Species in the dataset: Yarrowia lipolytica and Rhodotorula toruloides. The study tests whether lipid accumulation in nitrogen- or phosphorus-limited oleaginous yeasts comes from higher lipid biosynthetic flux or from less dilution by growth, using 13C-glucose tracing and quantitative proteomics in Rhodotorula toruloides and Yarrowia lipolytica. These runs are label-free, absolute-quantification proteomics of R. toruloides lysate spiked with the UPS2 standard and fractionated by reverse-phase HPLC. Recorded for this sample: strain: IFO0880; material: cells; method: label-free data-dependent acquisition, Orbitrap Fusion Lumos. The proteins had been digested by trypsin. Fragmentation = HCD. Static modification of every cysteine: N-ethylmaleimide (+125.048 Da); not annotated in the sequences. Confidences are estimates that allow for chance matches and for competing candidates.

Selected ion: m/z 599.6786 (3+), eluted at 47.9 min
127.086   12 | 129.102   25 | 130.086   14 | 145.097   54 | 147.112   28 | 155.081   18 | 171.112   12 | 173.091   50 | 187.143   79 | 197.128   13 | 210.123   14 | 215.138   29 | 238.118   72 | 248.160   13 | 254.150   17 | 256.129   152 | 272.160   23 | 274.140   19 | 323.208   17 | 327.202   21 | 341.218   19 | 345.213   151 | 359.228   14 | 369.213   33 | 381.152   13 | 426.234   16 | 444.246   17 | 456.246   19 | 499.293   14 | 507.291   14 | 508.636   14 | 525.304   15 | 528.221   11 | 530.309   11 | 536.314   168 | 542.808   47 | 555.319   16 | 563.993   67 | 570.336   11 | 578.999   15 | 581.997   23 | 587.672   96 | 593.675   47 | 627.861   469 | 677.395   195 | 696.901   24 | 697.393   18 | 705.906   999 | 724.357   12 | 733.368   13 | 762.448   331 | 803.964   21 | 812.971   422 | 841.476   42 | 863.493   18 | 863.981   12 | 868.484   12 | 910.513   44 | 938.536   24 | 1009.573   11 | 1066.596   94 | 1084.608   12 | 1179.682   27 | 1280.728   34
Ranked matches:
1. ATTLGVGISRPSAIQPTK (confident)
PTMs: none
Formula: C78H137N23O25
Theoretical neutral mass: 1796.0156 Da
Mass error: -0.9 ppm
Matched intensity: 83%
Backbone bonds with an ion: 12 of 17
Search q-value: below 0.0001
Residues the ladder does not order: G7-I8, P11-Q15
Assignments: 705.906 -> y14^2, 627.861 -> y12^2, 812.971 -> y16^2, 762.448 -> y15^2, 677.395 -> y13^2, 256.129 -> b3-H2O, 345.213 -> y3, 1066.596 -> y10-H2O, 187.143 -> int TL-CO, 145.097 -> a2, 173.091 -> b2, 593.675 -> p-H2O^3, 542.808 -> y10^2, 841.476 -> y8, 369.213 -> b4-H2O, 215.138 -> int TL, 147.112 -> y1, 1179.682 -> y11-H2O, 129.102 -> y1-H2O, 696.901 -> y14-H2O^2, 938.536 -> b10-H2O, 272.160 -> int TLG, 327.202 -> y3-H2O, 803.964 -> y16-H2O^2, 456.246 -> y4-NH3, 274.140 -> b3, 155.081 -> b2-H2O, 863.493 -> y17^2, 697.393 -> y14-NH3^2, 444.246 -> b5, 254.150 -> int TLG-H2O, 426.234 -> b5-H2O, 525.304 -> b6-H2O, 499.293 -> y9^2, 508.636 -> y15^3, 130.086 -> y1-NH3, 197.128 -> int TL-H2O, 248.160 -> y2, 1084.608 -> y10, 171.112 -> int LG